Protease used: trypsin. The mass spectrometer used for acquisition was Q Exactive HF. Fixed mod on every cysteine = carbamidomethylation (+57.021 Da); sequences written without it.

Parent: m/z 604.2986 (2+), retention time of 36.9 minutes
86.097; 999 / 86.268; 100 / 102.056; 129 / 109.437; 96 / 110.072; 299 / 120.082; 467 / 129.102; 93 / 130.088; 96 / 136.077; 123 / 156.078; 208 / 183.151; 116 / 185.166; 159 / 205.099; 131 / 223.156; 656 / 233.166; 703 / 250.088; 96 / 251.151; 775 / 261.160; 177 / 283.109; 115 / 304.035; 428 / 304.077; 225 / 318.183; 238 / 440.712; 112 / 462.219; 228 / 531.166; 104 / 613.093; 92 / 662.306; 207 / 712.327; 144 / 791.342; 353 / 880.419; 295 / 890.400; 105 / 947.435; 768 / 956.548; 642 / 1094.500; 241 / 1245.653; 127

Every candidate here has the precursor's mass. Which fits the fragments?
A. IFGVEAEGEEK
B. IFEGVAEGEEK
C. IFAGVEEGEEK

Which one? A, IFGVEAEGEEK.

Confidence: near certain
Peak identities: 86.097 Imm-L/I; 102.056 Imm-E; 120.082 Imm-F; 129.102 y1-18; 130.088 y1-17; 205.099 int. FG; 233.166 a2; 261.160 b2; 318.183 b3; 462.219 y4; 662.306 y6; 791.342 y7; 947.435 y9; 1094.500 y10